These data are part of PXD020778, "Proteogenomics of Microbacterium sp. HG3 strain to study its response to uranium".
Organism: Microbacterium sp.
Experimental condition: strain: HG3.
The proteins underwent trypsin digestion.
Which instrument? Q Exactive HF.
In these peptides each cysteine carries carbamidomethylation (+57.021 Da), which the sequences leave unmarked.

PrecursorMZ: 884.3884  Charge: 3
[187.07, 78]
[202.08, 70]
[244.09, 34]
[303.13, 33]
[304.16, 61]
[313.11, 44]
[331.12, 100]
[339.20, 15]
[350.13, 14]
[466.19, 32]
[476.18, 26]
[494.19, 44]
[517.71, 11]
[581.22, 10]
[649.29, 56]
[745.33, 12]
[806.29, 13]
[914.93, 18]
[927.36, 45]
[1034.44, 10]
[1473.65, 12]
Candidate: SGGEYSDQPLQPPRPDYDESEER
Conf.: probable
PTMs: none | Chemical formula: C111H163N31O45 | Precursor error: +0.5 ppm | Matched intensity: 90% | Cleavages seen: 9 of 22 | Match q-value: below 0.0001 | Measured neutral mass: 2650.143 Da | Order taken from the database: S1-G3, D7-L10, P12-D16, Y17-D18, E19-E21, E22-R23
Peak identities: 304.16 -> y2+, 649.29 -> y5+, 927.36 -> y7+, 745.33 -> y12++, 202.08 -> b3+, 331.12 -> b4+, 494.19 -> b5+, 581.22 -> b6+, 1034.44 -> b10+, 313.11 -> b4-H2O+, 476.18 -> b5-H2O+, 806.29 -> b8-H2O+, 303.13 -> a4+, 187.07 -> internal GE, 244.09 -> internal DQ, 339.20 -> internal QPL, 350.13 -> internal GEY